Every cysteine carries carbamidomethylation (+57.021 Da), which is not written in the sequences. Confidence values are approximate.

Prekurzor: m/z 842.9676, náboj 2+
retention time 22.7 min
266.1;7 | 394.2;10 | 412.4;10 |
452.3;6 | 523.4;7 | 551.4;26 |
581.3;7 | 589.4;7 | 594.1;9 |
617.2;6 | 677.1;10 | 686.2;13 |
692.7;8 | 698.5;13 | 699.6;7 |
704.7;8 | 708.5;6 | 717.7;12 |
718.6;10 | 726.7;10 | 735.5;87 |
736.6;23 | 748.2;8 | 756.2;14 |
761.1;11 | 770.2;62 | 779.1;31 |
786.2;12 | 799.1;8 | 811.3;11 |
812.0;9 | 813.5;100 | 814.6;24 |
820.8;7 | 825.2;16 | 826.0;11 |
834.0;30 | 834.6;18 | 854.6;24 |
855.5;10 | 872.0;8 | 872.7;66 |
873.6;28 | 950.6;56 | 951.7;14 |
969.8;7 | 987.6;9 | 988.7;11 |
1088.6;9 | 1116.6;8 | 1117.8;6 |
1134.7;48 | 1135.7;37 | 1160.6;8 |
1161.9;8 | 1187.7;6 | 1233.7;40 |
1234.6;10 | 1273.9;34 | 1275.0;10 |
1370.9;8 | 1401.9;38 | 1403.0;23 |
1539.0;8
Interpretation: SKVHVFDHPLIQHK, probability 0.99
Precursor mass error: -0.2 ppm
Intensity explained: 76%
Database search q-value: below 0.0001
Species: Staphylococcus aureus
Observed mass: 1683.921 Da
Assignments: 412.4 (y3 +QHK) | 735.5 (y6 +PLI) | 872.7 (y7 +H) | 987.6 (y8 +D) | 1134.7 (y9 +F) | 1233.7 (y10 +V) | 1370.9 (y11 +H) | 686.2 (y11++) | 452.3 (b4) | 551.4 (b5 +V) | 698.5 (b6 +F) | 813.5 (b7 +D) | 950.6 (b8 +H) | 1160.6 (b10 +PL) | 1273.9 (b11 +I) | 1401.9 (b12 +Q) | 1539.0 (b13 +H) | 770.2 (b13++) | 266.1 (y2-H2O) | 394.2 (y3-H2O) | 854.6 (y7-H2O) | 1116.6 (y9-H2O) | 677.1 (y11-H2O++) | 726.7 (y12-H2O++) | 523.4 (a5) | 834.0 (precursor-H2O++) | 699.6 (b6 iso1) | 736.6 (y6 iso1) | 814.6 (b7 iso1) | 873.6 (y7 iso1) | 951.7 (b8 iso1) | 1117.8 (y9-H2O iso1) | 1135.7 (y9 iso1) | 1234.6 (y10 iso1) | 1275.0 (b11 iso1) | 1403.0 (b12 iso1)

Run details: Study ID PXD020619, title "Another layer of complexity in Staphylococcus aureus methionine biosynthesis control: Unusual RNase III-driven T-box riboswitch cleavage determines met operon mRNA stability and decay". The sample was prepared from Staphylococcus aureus subsp. aureus str. Newman. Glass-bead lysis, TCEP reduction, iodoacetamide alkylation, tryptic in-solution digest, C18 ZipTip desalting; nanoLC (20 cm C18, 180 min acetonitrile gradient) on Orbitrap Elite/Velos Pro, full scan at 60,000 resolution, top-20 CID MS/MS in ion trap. The sample: strain: Newman; material: cells; medium: chemically defined medium without methionine; treatment: methionine addition after methionine deprivation; dose: 10 mM methionine; time: 60 min after methionine addition; method: Orbitrap Elite, label-free. The sample was digested using trypsin. Fragment ions were generated by CID. Fragment tolerance: 0.5 m/z.